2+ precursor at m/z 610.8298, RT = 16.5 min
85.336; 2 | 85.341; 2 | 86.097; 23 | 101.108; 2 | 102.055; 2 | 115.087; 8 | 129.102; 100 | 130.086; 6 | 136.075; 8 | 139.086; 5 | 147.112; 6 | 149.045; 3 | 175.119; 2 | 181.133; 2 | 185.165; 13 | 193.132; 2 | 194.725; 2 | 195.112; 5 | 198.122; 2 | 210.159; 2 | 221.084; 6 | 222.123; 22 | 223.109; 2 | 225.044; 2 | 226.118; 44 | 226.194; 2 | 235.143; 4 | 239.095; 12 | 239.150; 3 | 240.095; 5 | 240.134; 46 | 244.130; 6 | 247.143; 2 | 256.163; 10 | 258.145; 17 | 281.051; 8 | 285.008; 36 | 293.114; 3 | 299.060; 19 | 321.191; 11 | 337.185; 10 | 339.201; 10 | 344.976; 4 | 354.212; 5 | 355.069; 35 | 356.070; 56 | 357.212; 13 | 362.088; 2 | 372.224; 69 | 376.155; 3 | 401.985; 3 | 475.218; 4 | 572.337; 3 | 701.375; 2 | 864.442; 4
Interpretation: EKVYETVPQK
Certainty: 99%
Chemical formula: C55H89N13O18 | Mass error: +0.2 ppm | Backbone bonds with an ion: 6 of 9
Ions assigned: K immonium = 101.108; a1 = 102.055; y1-H2O = 129.102; y1-NH3 = 130.086; Y immonium = 136.075; y1 = 147.112; b2-H2O = 240.134; b2 = 258.145; b3-H2O = 339.201; y3-H2O = 354.212; b3 = 357.212; y3 = 372.224; y5 = 572.337; y6 = 701.375; y7 = 864.442

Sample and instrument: Source organism: Priestia megaterium NBRC 15308 = ATCC 14581. The sample: strain: NBRC 15308 (ATCC 14581). Proteins were cut into peptides with trypsin. Recorded on Q Exactive.